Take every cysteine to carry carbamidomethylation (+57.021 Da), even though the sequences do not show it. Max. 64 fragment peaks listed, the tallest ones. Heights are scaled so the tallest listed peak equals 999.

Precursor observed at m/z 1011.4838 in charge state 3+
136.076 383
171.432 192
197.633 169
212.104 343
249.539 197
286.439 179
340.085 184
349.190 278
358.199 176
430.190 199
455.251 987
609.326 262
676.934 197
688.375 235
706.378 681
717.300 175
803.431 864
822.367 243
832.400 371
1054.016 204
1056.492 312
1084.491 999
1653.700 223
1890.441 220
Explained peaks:
mz,ion
136.076,imm. Y
212.104,internal PN
349.190,internal GPPP
358.199,y3
430.190,b3-H2O
455.251,y4
609.326,y6
688.375,y7-H2O
706.378,y7
803.431,y8
1056.492,a8
1084.491,b8
Candidates, best first: {"HFYPYNYVPNFPYNVEAGGPPPGPPLE": "90%"}
Calculated monoisotopic mass: 3031.4181 Da; Explained intensity: 69%; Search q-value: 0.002; Neutral mass: 3031.430 Da; Termini: one end was not made by the enzyme; Stretches of unproven order: H1-V8, P9-G19, P22-G23, P25-E27

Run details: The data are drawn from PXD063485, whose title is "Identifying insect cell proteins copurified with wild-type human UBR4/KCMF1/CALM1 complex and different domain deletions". Species sampled: Trichoplusia ni. Sample details: strain: High Five cells; material: purified recombinant human UBR4/KCMF1/CALM1 complex with copurified insect proteins; extract: HisTrap affinity and size-exclusion purification. Digestion of the proteins employed Asp-N. These are HCD spectra acquired on Orbitrap Exploris 480.